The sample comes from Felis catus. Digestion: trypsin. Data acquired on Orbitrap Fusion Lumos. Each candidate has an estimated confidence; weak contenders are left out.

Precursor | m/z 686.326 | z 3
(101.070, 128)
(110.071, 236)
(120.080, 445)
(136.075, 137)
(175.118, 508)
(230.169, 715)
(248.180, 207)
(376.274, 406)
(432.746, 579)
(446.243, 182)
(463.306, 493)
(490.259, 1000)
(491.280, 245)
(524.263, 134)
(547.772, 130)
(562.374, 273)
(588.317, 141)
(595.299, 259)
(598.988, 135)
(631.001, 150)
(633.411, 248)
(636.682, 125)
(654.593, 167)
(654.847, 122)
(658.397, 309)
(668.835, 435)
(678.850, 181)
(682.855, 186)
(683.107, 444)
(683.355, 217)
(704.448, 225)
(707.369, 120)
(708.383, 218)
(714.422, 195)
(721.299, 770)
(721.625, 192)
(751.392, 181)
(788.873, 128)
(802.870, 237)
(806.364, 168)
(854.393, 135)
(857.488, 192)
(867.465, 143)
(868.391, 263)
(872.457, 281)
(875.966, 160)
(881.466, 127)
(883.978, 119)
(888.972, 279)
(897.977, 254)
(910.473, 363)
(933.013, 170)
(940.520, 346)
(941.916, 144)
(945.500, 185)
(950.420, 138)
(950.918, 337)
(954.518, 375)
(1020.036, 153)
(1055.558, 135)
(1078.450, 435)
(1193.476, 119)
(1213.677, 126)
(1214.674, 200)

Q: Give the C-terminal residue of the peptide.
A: Arginine, written R.

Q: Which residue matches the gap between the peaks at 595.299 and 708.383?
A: Gap of 113.084 observed, consistent with residue mass 113.084 for leucine or isoleucine (L/I).

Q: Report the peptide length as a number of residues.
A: Residues: 15.

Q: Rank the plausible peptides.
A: [TMT6plex]-TDC[Carbamidomethyl]DIEDDRLAAMFR, secure

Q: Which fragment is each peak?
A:
ion	m/z
imm(F)	120.080
y1	175.118
tag ion	230.169
y7++	432.746
b2	446.243
y8++	490.259
y4	524.263
y9++	547.772
y5	595.299
y11++	668.835
y6	708.383
b4	721.299
b12++	802.870
y13++	806.364
b13++	868.391
b14++	941.916
b7	1078.450
b8	1193.476

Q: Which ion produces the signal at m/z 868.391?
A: The m/z 868.391 peak is b13++, meaning the first 13 residues (TDCDIEDDRLAAM), charge 2+.

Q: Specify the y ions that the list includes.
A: y1, y4, y5, y6, y7, y8, y9, y11 and y13.

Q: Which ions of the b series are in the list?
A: b2, b4, b7, b8, b12, b13 and b14.